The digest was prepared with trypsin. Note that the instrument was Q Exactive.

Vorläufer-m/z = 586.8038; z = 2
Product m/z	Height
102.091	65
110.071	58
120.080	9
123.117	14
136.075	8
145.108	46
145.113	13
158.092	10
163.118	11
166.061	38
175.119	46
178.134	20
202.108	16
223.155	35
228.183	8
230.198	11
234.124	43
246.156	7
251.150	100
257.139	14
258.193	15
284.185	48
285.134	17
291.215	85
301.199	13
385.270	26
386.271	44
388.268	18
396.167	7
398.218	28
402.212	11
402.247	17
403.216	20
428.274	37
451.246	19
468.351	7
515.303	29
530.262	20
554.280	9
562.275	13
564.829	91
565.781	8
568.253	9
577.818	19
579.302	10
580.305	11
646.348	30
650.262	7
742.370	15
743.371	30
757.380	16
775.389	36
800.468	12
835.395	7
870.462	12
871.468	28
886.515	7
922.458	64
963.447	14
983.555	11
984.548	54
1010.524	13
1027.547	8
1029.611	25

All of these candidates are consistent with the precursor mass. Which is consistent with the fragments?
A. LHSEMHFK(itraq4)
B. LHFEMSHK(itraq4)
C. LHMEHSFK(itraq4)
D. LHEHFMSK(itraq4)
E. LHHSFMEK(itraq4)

Which one? B, LHFEMSHK(itraq4).

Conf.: secure, 99%
Ions assigned:
m/z 291.215: y1
m/z 428.274: y2
m/z 515.303: y3
m/z 646.348: y4
m/z 775.389: y5
m/z 922.458: y6
m/z 530.262: y7²⁺
m/z 251.150: b2
m/z 398.218: b3
m/z 757.380: y5-H2O
m/z 223.155: a2
m/z 110.071: imm H
m/z 120.080: imm F
m/z 145.108: intact tag